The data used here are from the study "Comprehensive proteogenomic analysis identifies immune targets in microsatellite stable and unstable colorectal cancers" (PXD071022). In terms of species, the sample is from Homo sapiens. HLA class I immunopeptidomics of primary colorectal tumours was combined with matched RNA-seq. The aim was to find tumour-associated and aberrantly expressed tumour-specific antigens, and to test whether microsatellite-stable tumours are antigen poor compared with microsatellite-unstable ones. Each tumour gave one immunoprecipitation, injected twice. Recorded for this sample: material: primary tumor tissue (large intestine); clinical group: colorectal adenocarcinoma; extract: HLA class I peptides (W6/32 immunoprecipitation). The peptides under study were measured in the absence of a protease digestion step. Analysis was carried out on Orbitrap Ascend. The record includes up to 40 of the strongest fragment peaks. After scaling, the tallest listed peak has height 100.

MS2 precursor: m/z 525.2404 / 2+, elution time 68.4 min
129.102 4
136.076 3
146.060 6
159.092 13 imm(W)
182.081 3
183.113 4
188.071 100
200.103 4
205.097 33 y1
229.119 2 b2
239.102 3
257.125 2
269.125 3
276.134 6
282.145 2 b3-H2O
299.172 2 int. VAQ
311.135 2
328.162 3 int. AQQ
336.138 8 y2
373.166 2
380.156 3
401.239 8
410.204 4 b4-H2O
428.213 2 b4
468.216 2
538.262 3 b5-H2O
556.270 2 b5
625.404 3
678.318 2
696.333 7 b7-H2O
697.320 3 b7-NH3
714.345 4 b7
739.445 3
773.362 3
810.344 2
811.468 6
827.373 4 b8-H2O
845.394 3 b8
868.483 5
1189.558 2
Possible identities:
#1 EVAQQGTMW: 0.99
Elemental formula: C45H68N12O15S; Monoisotopic mass: 1048.4648 Da; Intensity explained: 34%; Precursor neutral mass: 1048.466 Da; Stretches of unproven order: E1-V2, A3-Q4, G6-T7